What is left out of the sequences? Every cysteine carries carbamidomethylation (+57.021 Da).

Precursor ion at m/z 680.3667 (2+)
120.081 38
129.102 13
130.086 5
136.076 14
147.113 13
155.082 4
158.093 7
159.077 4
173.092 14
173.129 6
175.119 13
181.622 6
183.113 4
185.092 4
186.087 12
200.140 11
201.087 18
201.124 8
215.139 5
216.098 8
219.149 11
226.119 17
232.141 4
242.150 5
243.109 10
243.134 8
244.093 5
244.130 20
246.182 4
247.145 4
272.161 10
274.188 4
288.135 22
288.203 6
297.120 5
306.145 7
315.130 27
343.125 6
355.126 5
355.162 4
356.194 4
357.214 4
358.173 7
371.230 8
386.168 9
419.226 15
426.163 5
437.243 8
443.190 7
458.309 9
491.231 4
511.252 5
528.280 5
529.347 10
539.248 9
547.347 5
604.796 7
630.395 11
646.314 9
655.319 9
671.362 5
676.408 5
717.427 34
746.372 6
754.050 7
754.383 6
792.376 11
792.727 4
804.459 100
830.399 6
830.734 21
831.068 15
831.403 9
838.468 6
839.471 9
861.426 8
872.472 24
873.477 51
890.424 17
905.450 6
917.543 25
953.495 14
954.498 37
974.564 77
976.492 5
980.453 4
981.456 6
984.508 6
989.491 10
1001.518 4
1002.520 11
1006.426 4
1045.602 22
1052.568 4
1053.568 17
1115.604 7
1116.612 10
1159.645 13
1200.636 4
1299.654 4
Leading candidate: AENAGLSSTAGLLR
Confidence: 99%
Modified residues: none
Elemental formula: C56H98N18O21
Monoisotopic mass: 1358.7154 Da
Precursor mass error: +2.5 ppm
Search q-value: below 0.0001
Protein: Transcription factor JunB (Junb, A0A061I8X3)
Measured neutral mass: 1358.719 Da
Residues the ladder does not order: A1-E2, G11-L12
Fragment matches:
158.093,y1-17
173.092,a2
175.119,y1
201.087,b2
242.150,AGL internal
243.109,NAG internal
288.203,y2
297.120,b3-18
315.130,b3
356.194,NAGL internal
358.173,a4
386.168,b4
426.163,b5-17
443.190,b5
458.309,y4
529.347,y5
539.248,b6-17
630.395,y6
671.362,prec-18^2+
717.427,y7
804.459,y8
917.543,y9
974.564,y10
1045.602,y11
1159.645,y12
Looks chimeric with: GSVLEPEGTVEIK, 2+, precursor 679.37. Ions: y1 147.113, b3 244.130, b4 357.214, y8 872.472, y9 1001.518

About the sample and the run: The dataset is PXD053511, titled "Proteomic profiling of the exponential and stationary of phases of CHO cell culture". The sample material stems from Cricetulus griseus. Conditions of this sample: strain: CHO-K1GS (non-antibody producing); material: cell pellet; medium: CD FortiCHO with 4 mM L-glutamine; treatment: cycloheximide before harvest; dose: 100 µg/ml for 5 min; time: 96 h (exponential phase). Digested with trypsin. Tandem mass spectra were obtained on Orbitrap Eclipse by means of HCD fragmentation.